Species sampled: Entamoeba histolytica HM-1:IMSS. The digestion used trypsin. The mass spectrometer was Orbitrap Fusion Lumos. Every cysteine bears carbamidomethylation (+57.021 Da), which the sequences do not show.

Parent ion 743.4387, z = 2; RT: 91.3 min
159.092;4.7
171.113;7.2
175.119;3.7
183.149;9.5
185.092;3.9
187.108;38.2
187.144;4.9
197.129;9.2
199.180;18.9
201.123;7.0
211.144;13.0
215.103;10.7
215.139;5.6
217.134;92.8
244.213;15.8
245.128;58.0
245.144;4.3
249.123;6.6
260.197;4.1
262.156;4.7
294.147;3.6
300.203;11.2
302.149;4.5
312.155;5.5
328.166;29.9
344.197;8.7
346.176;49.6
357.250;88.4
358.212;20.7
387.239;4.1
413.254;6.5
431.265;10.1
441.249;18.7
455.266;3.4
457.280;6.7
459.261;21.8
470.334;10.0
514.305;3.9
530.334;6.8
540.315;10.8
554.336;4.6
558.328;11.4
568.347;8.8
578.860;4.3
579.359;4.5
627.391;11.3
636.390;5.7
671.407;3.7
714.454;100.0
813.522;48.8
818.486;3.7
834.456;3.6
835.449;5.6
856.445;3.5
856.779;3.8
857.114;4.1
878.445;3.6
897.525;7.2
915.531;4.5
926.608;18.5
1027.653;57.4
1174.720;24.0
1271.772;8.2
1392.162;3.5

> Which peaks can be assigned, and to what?
y2 at 260.197; y3 at 357.250; y4 at 470.334; y6 at 714.454; y7 at 813.522; y8 at 926.608; y9 at 1027.653; y10 at 1174.720; y11 at 1271.772; y11++ at 636.390; b2 at 215.103; b3 at 312.155; y10-H2O++ at 578.860; y11-H2O++ at 627.391; b3-H2O at 294.147; a2 at 187.108; int. LP-CO at 183.149; int. TI-CO at 187.144; int. VP at 197.129; int. LP at 211.144; int. TI at 215.139; int. PF-CO at 217.134; int. PF at 245.128; int. FT at 249.123; int. PFT-H2O at 328.166; int. VPF at 344.197; int. PFT at 346.176; int. PFL at 358.212; int. PFLP at 455.266; int. IVPF at 457.280; int. PFTI at 459.261; int. PFTIV at 558.328; int. PFLPI at 568.347; y10-H2O++ 13C at 579.359

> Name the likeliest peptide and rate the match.
1. DVPFTIVPFLPIK (confident)